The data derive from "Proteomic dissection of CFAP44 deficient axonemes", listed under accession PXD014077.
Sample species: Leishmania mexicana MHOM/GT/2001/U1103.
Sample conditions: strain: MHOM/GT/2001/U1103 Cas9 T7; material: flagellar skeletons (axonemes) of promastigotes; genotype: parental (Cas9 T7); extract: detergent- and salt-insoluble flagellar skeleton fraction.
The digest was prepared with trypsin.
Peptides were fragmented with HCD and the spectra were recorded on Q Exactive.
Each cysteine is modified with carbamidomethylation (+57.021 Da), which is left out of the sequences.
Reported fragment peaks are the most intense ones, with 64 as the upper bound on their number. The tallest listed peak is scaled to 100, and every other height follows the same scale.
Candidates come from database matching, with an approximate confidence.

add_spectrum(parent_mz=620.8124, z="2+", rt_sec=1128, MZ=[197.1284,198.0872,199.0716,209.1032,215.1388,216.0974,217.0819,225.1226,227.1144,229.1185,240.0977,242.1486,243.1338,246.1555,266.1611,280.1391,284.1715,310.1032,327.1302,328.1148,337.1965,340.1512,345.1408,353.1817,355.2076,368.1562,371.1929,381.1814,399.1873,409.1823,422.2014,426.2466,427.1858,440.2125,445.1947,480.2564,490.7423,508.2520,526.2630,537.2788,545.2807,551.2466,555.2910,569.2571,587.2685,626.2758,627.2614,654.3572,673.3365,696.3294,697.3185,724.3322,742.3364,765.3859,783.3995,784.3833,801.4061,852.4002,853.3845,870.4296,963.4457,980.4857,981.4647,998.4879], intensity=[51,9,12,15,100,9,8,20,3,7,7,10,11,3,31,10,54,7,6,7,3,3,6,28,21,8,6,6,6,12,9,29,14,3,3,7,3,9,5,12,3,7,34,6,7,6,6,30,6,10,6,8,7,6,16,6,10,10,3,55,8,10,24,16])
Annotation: 284.1715 [y2 +HK], 355.2076 [y3 +A], 426.2466 [y4 +A], 555.2910 [y5 +E], 654.3572 [y6 +V], 783.3995 [y7 +E], 870.4296 [y8 +S], 998.4879 [y9 +Q], 243.1338 [b2 +EI], 371.1929 [b3 +Q], 587.2685 [b5 +SE], 266.1611 [y2-H2O], 337.1965 [y3-H2O], 537.2788 [y5-H2O], 765.3859 [y7-H2O], 980.4857 [y9-H2O], 981.4647 [y9-NH3], 490.7423 [y9-H2O++], 225.1226 [b2-H2O], 353.1817 [b3-H2O], 440.2125 [b4-H2O], 569.2571 [b5-H2O], 215.1388 [a2], 198.0872 [int. QS-H2O], 199.0716 [int. SE-H2O], 209.1032 [int. AH], 216.0974 [int. QS], 217.0819 [int. SE], 229.1185 [int. EV], 242.1486 [int. IQ], 280.1391 [int. AAH], 327.1302 [int. QSE-H2O], 345.1408 [int. QSE], 409.1823 [int. EAAH], 445.1947 [int. SEVE]
Candidate: EIQSEVEAAHK - 0.99
PTMs: none
Intensity explained: 73%
Bonds covered: 8 of 10
Source protein: EF-hand domain-containing protein (LMXM_09_0100, E9AML1)
Position in protein: 264-274
Protein's organism: Leishmania mexicana